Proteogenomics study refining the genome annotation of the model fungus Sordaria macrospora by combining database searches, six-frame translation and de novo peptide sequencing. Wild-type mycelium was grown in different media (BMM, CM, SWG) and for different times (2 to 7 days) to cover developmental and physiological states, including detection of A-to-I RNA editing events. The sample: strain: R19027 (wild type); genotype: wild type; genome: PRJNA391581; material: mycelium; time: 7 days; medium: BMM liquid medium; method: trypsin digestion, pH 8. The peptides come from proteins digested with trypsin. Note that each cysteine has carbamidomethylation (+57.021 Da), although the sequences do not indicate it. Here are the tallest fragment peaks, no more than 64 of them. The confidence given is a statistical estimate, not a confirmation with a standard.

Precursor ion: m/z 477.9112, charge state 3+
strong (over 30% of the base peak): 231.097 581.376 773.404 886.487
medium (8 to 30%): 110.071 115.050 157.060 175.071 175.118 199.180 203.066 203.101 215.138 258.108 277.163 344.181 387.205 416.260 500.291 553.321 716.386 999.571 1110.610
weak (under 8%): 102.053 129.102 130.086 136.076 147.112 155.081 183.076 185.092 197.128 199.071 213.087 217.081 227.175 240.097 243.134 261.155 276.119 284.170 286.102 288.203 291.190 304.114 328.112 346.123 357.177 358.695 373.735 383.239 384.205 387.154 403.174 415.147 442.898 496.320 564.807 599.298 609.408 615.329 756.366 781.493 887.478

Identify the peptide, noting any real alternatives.
1. SDTEIIGYHQLR - confident, 99%

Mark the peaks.
773.404 y6
886.487 y7
231.097 internal-TE
553.321 y4
203.066 b2
387.205 y6++
175.071 a2
110.071 immonium H
416.260 y3
277.163 y4++
203.101 internal-TE-CO
999.571 y8
1110.610 y9-H2O
500.291 y8++
199.180 internal-II-CO
716.386 y5
344.181 internal-TEI
215.138 internal-EI-CO
175.118 y1
136.076 immonium Y
328.112 internal-DTE-H2O
358.695 y5++
288.203 y2
286.102 b3-H2O
346.123 internal-DTE
213.087 internal-TE-H2O
615.329 y10++
102.053 immonium E
243.134 internal-EI
217.081 internal-DT
199.071 internal-DT-H2O
227.175 internal-II
564.807 y9++
304.114 b3
276.119 a3
415.147 b4-H2O

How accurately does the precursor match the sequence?
Calc. m/z 477.9124, error -2.5 ppm.

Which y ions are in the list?
y1, y2, y3, y4, y5, y6, y7, y8, y9 and y10.